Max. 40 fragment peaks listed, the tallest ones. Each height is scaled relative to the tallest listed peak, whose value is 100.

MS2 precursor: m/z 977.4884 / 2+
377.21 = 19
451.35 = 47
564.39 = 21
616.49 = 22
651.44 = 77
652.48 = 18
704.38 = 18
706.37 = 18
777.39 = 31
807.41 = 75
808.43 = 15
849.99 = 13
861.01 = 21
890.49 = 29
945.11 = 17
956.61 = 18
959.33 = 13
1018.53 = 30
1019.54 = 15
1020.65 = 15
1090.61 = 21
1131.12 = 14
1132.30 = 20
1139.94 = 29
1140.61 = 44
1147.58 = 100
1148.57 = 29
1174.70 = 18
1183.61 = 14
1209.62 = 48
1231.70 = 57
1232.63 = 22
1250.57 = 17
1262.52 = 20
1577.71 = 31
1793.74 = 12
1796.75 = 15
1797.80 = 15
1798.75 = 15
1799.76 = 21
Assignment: [TMTpro]-C[Carbamidomethyl]NLDGSGLEVIDAMR (prob. 90%)
Elemental formula: C74[13C]7H137N21[15N]2O28S2 | Calculated mass: 1952.9620 Da | Precursor error: +0.1 ppm | Matched intensity: 32% | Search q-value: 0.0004 | From protein: Prolow-density lipoprotein receptor-related protein 1 (LRP1, Q07954) | Organism: Homo sapiens | Order not shown by the fragments: C1-L3, S6-E9, V10-D12, A13-R15
Peak assignments: 377.21: y3; 704.38: y6; 1090.61: y10; 1147.58: y11; 1262.52: y12; 807.41: b4; 1250.57: b9; 1577.71: b12; 808.43: b4 13C; 1148.57: y11 13C

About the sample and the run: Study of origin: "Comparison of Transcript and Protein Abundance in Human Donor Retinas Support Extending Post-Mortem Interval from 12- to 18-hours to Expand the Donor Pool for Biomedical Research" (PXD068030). Derived from Homo sapiens. Conditions of this sample: material: retina (macular punch inferior to fovea); mixed in multiplex: post-mortem interval 12 h and 18 h, 7 donors; fraction: high pH fraction 22% acetonitrile. Digestion protease: trypsin. Instrument: Orbitrap Eclipse (fragmentation by CID). The fragment scans are low resolution (about ±0.5 m/z).